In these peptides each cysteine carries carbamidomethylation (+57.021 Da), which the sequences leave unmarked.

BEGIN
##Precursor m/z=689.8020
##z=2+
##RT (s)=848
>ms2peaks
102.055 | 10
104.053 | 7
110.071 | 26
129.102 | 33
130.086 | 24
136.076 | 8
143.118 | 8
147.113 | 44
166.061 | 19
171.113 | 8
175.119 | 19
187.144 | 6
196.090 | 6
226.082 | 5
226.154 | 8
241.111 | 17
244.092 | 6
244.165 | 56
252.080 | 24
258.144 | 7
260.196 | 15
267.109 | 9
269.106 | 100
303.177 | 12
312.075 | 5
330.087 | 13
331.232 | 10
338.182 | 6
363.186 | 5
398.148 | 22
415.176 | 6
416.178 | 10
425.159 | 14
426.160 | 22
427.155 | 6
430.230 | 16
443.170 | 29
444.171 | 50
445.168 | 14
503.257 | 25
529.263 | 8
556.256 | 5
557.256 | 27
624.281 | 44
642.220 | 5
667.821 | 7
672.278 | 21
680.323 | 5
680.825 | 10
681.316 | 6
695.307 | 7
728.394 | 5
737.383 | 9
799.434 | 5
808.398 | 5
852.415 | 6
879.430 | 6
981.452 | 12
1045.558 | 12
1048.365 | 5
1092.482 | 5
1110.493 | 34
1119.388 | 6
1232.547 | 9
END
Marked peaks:
Imm-E	102.055
Imm-M	104.053
Imm-H	110.071
y1-H2O	129.102
y1-NH3	130.086
Imm-Y	136.076
y1	147.113
a2	241.111
y2	260.196
b2	269.106
y3	331.232
b3	398.148
y10 2+	624.281
b5	642.220
y6	737.383
y7	852.415
y8	981.452
b8	1048.365
y9-H2O	1092.482
y9	1110.493
Sequence: MHEEDYNEALK
Match confidence: firm
Elemental formula: C58H87N15O22S
Explained intensity: 44%
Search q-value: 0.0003
From protein: Coatomer subunit epsilon-1 (At1g30630, Q9SA78)
Location: 118-128
Taxon: Arabidopsis thaliana
Precursor neutral mass: 1377.589 Da
Cleavage: one end was not made by the enzyme
Residues the ladder does not order: Y6-E8

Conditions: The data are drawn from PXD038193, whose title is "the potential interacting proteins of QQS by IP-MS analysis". The biological material was derived from Arabidopsis thaliana. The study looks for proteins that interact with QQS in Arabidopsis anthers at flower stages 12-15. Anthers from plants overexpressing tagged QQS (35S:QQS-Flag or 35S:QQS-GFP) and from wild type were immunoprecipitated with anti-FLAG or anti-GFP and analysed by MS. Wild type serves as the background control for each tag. Conditions of this sample: material: anthers; time: flower stage 12-15; genotype: wild type; extract: anti-FLAG immunoprecipitation. Proteins were subjected to digestion with trypsin. MS2 spectra: HCD, acquired on LTQ.